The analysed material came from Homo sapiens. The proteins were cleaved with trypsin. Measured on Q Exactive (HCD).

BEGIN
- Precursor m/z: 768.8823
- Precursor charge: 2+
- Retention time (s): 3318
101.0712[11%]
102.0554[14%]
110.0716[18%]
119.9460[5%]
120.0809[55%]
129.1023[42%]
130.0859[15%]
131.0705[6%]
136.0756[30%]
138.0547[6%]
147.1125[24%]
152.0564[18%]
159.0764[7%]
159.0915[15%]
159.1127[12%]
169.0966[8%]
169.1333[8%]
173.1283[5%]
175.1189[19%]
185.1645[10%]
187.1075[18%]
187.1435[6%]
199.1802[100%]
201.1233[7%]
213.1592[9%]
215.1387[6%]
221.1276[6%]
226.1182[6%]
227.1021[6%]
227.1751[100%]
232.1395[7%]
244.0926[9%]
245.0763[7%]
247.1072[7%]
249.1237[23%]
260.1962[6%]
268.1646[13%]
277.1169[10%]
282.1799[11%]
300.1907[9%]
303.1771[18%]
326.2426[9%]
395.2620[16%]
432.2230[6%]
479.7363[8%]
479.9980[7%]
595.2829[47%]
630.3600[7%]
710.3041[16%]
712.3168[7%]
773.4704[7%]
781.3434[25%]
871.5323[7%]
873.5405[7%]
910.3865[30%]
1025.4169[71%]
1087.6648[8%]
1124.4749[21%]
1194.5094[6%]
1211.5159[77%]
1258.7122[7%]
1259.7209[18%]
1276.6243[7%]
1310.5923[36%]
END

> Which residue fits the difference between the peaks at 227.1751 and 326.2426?
The distance between the peaks is 99.0675, which fits the residue mass of valine (V), 99.0684.

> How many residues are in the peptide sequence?
Residue count: 14.

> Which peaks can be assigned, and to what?
175.1189 -> y1 +R, 232.1395 -> y2 +G, 303.1771 -> y3 +A, 432.2230 -> y4 +E, 595.2829 -> y5 +Y, 710.3041 -> y6 +D, 781.3434 -> y7 +A, 910.3865 -> y8 +E, 1025.4169 -> y9 +D, 1124.4749 -> y10 +V, 1211.5159 -> y11 +S, 1310.5923 -> y12 +V, 227.1751 -> b2 +LL, 326.2426 -> b3 +V, 395.2620 -> b4-H2O, 199.1802 -> a2, 159.1127 -> int. VS-CO, 169.0966 -> int. VS-H2O, 185.1645 -> int. LV-CO, 187.1075 -> int. VS, 213.1592 -> int. LV, 245.0763 -> int. DE, 282.1799 -> int. LVS-H2O, 300.1907 -> int. LVS, 102.0554 -> imm E, 136.0756 -> imm Y

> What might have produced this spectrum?
1. LLVSVDEADYEAGR	99%

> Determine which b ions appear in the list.
b2 and b3.

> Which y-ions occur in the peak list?
y1, y2, y3, y4, y5, y6, y7, y8, y9, y10, y11 and y12.